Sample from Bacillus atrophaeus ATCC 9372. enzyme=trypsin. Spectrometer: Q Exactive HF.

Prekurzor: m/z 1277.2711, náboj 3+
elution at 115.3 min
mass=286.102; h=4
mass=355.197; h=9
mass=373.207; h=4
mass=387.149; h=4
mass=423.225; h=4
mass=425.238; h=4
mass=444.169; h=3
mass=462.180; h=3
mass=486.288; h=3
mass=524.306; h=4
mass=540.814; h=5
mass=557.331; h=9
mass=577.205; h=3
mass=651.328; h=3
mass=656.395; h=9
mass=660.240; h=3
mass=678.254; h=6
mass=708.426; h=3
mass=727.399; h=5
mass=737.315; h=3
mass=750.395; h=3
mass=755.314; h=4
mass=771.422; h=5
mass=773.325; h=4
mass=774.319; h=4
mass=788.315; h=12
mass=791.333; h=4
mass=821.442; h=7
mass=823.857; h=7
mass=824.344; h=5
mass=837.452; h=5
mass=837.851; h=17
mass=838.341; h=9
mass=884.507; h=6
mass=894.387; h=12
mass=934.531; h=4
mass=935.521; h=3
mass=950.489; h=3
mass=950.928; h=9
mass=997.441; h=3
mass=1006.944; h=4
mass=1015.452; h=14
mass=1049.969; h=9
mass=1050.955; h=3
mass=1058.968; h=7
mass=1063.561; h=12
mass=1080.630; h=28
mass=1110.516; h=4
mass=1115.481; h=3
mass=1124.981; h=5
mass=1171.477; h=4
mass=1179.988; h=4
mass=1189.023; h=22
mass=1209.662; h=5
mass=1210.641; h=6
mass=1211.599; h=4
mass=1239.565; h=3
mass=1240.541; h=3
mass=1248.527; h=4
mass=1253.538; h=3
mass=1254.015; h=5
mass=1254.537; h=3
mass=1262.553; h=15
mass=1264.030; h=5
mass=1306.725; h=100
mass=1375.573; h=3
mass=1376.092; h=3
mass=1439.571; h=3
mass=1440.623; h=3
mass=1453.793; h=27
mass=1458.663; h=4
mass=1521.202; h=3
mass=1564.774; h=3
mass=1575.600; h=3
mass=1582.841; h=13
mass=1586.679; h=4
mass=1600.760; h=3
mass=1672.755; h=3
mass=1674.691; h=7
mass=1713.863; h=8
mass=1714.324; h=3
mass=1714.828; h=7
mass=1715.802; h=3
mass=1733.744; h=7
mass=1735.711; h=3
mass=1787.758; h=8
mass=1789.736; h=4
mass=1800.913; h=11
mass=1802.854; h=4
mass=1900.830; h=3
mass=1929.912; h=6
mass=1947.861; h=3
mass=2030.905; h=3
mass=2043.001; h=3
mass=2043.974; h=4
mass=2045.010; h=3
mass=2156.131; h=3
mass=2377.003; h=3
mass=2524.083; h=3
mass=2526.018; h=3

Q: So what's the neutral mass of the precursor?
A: 3828.791 Da [(m/z − 1.00728) × 3].

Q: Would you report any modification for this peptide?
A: Yes. What should be reported: carbamidomethylation on C9.

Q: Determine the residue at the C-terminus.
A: K, that is, lysine.

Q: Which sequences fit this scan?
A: DTSTGDTLC[Carbamidomethyl]DEKDHVILESMEFPEPVIDVAIEPK
Confidence: very high, 99%

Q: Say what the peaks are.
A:
373.21 y3+
486.29 y4+
557.33 y5+
656.40 y6+
771.42 y7+
884.51 y8+
1080.63 y10+
540.81 y10++
1209.66 y11+
1306.73 y12+
1453.79 y13+
727.40 y13++
1582.84 y14+
1713.86 y15+
1800.91 y16+
2043.00 y18+
2156.13 y19+
462.18 b5+
577.21 b6+
678.25 b7+
791.33 b8+
1575.60 b14+
788.32 b14++
1674.69 b15+
837.85 b15++
1787.76 b16+
894.39 b16++
1900.83 b17+
950.93 b17++
1015.45 b18++
1058.97 b19++
2377.00 b21+
1189.02 b21++
2524.08 b22+
1262.55 b22++
1375.57 b24++
1672.76 b30++
355.20 y3-H2O+
286.10 b3-H2O+
387.15 b4-H2O+
444.17 b5-H2O+
660.24 b7-H2O+
773.33 b8-H2O+
1006.94 b18-NH3++
1049.97 b19-H2O++
1115.48 b20-H2O++
1179.99 b21-H2O++
1253.54 b22-H2O++
1254.02 b22-NH3++
1521.20 b27-H2O++
423.23 int(PEPV)
425.24 int(PVID)
524.31 int(PVIDV)
651.33 int(PEPVID)

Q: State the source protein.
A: Elongation factor G (fusA, A0ABN3ZF15), residues 381 to 414.

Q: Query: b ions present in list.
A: b5, b6, b7, b8, b14, b15, b16, b17, b18, b19, b21, b22, b24 and b30.

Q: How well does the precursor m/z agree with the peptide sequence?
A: Theory gives m/z 1277.2727; the error is then -1.2 ppm.

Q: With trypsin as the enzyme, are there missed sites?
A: 1; cleavage was missed after K12.